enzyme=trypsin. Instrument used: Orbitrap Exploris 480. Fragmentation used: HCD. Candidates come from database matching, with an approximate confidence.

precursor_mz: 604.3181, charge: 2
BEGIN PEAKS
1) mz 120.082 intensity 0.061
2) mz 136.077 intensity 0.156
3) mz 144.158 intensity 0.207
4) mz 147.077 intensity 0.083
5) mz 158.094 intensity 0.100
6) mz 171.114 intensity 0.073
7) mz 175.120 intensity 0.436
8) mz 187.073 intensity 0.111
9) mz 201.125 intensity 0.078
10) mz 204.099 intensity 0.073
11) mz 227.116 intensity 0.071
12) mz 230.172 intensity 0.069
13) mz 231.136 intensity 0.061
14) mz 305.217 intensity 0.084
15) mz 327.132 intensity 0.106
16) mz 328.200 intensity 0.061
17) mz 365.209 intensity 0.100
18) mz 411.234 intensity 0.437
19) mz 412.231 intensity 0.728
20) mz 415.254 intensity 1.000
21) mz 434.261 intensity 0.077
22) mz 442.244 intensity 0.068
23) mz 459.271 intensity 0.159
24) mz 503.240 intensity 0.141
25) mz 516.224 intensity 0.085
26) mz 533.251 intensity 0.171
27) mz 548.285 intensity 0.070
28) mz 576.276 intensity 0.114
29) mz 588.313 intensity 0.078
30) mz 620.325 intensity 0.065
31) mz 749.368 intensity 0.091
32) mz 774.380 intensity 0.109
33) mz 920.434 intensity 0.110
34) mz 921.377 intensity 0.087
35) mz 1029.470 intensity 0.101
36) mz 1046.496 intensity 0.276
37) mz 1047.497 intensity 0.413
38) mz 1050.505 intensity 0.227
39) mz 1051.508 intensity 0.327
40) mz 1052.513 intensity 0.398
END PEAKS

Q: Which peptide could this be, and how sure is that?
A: [+304.2071]-EGEENGLR - confident, 99%

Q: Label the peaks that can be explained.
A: {"y1": 175.120, "y4": 459.271, "y5": 588.313, "y7": 774.380, "b1": 434.261, "b3": 620.325, "b4": 749.368, "b6": 920.434, "y1-NH3": 158.094, "y3-NH3": 328.200, "y4-NH3": 442.244, "whole tag": 305.217}

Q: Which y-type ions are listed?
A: y1, y4, y5 and y7.

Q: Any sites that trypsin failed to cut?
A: Missed cleavages: none.